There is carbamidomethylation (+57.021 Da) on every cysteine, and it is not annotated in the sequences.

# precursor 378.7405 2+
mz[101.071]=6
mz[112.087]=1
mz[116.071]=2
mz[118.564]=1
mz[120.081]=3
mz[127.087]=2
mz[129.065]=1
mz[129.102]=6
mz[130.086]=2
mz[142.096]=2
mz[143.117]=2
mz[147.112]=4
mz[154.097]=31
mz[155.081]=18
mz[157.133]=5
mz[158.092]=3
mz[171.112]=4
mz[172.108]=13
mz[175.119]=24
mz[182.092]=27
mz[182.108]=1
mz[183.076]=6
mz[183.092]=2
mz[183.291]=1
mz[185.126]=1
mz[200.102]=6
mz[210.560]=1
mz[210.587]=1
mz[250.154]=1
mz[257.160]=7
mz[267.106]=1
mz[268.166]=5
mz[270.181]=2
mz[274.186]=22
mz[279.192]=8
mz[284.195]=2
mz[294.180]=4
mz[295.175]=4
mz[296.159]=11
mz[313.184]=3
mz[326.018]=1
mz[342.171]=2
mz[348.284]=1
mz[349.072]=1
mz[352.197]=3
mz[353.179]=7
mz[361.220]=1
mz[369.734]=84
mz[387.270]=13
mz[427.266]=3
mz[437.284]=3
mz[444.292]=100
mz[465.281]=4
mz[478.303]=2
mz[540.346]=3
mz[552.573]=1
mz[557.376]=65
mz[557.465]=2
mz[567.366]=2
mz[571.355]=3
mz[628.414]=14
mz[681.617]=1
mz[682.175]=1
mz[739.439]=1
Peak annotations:
y(1)+: 175.12
y(2)+: 274.19
y(3)+: 387.27
y(4)+: 444.29
y(5)+: 557.38
y(5)++: 279.19
y(6)+: 628.41
b(2)+: 200.10
b(3)+: 313.18
y(1)-NH3+: 158.09
y(2)-NH3+: 257.16
y(4)-NH3+: 427.27
y(5)-NH3+: 540.35
b(2)-H2O+: 182.09
b(2)-NH3+: 183.08
b(3)-H2O+: 295.18
b(3)-NH3+: 296.16
b(4)-H2O+: 352.20
b(4)-NH3+: 353.18
b(5)-H2O+: 465.28
a(1)+: 101.07
a(2)+: 172.11
parent-H2O++: 369.73
internal-LG-CO: 143.12
internal-AL-CO: 157.13
internal-LG: 171.11
internal-AL: 185.13
internal-GLV: 270.18
internal-LGL: 284.20
R-NH3 immonium: 112.09
Candidate peptides:
- QALGLVR (prob. 0.99)
Modified residues: none; Calculated monoisotopic mass: 755.4654 Da; Error: +1.4 ppm; Bond coverage: 6 of 6; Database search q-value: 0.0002; Protein match: peroxidase (AXG93_1847s1510, A0A176VIS0); Taxon: Marchantia polymorpha; Precursor neutral mass: 755.466 Da; Residues whose order the peaks leave open: none

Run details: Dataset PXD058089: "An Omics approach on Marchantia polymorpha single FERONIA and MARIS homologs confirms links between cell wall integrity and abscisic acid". Sample from Marchantia polymorpha. Sample details: run type: fraction series; material: thallus with rhizoids; pooled conditions: Tak-1, Tak-2, Mpfer-1, Mpmri-1; extract: strong cation exchange fractionation; fraction: SCX fraction 8. The sample was digested using trypsin. Instrument: Q Exactive Plus (fragmentation by HCD).